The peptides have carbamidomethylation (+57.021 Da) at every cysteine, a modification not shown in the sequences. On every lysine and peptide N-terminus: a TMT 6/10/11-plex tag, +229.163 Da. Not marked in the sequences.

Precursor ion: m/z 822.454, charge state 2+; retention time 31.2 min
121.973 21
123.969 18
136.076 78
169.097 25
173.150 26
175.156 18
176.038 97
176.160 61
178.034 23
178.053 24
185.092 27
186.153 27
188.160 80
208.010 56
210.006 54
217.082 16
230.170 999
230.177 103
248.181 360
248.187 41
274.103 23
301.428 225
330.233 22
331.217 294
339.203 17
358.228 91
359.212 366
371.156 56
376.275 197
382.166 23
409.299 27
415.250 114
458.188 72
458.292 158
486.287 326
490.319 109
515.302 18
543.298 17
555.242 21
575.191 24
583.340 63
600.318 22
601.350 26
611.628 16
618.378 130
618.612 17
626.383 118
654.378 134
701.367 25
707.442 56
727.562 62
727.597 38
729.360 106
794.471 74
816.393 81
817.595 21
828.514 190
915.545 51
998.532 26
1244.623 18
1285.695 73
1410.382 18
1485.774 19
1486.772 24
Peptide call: EPSGESPIQNK (secure, 99%)
Modifications: only the fixed ones; Molecular formula: C65[13C]8H120N16[15N]2O24; Monoisotopic mass: 1642.8932 Da; Explained intensity: 50%; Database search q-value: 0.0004; From protein: Erlin-1 (Erlin1, Q91X78); Protein positions: 334-344; Organism: Mus musculus; Residues whose order the peaks leave open: P2-S3, P7-I8
Assigned peaks: 376.275 y1, 490.319 y2, 618.378 y3, 828.514 y5, 915.545 y6, 1285.695 y10, 359.212 b1, 543.298 b3, 600.318 b4, 729.360 b5, 816.393 b6, 601.350 y3-NH3, 331.217 a1, 515.302 a3, 701.367 a5, 274.103 SGE internal, 339.203 PIQ internal, 371.156 PSGE internal, 458.188 PSGES internal, 555.242 PSGESP internal, 230.170 intact tag

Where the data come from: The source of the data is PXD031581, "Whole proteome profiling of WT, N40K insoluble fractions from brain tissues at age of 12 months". Source organism: Mus musculus. Sample conditions: run type: fraction series; material: hippocampus; time: 12 months of age; extract: RIPA-insoluble fraction (8 M urea, 2% SDS); tmt mix: wild type and N40K transgenic; fraction: 29. The digest was prepared with trypsin. Fragmentation by HCD; spectra measured on Q Exactive HF.